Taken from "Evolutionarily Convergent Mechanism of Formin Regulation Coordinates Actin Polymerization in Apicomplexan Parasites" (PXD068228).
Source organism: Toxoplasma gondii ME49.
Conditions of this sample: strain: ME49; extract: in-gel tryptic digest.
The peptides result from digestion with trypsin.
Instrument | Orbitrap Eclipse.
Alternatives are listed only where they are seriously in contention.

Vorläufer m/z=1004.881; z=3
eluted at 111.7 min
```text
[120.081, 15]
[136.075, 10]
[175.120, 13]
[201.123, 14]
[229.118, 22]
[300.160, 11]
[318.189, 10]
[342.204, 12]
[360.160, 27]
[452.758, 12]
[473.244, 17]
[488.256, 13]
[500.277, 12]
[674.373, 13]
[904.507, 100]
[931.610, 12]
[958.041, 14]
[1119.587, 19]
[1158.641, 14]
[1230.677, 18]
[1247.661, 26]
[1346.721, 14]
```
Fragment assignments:
y1+ +R 175.120
y7+ 904.507
y7++ 452.758
y9+ +SQ 1119.587
y10+ +Q 1247.661
y11+ +V 1346.721
b2+ +EV 229.118
b3+ +M 360.160
b4+ +L 473.244
a2+ 201.123
int LID 342.204
imm F 120.081
First choice: EVMLLPLIDGSALNSLVQSQPPFLFQR
Chance of being right: 90%
PTMs: none; Monoisotopic mass: 3011.6154 Da; Explained intensity: 70%; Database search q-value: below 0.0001; Residues whose order the peaks leave open: E1-V2, L5-L16, S19-Q20, P21-Q26